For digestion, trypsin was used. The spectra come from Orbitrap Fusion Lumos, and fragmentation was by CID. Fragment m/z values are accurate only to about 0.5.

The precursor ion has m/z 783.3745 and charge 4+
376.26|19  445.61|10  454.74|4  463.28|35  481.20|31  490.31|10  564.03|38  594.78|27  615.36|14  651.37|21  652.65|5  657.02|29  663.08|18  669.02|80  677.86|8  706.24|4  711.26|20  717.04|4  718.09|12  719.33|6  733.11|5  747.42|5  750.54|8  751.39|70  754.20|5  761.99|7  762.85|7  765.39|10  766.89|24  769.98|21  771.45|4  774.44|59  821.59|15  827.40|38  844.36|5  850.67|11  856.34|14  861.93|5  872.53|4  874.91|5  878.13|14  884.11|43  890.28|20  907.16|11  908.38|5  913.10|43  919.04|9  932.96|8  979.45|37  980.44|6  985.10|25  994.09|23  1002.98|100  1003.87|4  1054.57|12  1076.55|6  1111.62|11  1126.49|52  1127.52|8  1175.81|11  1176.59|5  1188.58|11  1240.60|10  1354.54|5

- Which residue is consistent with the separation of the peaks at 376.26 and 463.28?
  It works out to 87.02, which fits serine (S) (residue mass 87.03).

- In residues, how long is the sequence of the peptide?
  Its length is 24 residues.

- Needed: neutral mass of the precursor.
  First m/z − 1.00728, then × 4: 3129.469 Da.

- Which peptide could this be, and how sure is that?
  1. (tmt)-QENYGSAFPQGGENRNENEESTSK(tmt) (99%)

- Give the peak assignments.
  376.26 -> y1 +K(tmt), 463.28 -> y2 +S, 651.37 -> y4 +ST, 861.93 -> y13++, 1002.98 -> y16++ +PQG, 669.02 -> y16+++, 1076.55 -> y17++ +F, 718.09 -> y17+++, 979.45 -> b7, 490.31 -> b7++, 1126.49 -> b8 +F, 932.96 -> b15++, 1054.57 -> b17++ +NE, 1111.62 -> b18++ +N, 1240.60 -> b20++ +EE, 994.09 -> y16-H2O++, 747.42 -> b4-NH3, 890.28 -> y14++ or b6-H2O, 1175.81 -> b19++ or y20-NH3++, 980.44 -> b7 iso1, 1127.52 -> b8 iso1

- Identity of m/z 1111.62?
  The peak at m/z 1111.62 belongs to b18++, i.e. the first 18 residues (QENYGSAFPQGGENRNEN), charge 2+.

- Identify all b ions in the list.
  b7, b8, b15, b17, b18 and b20.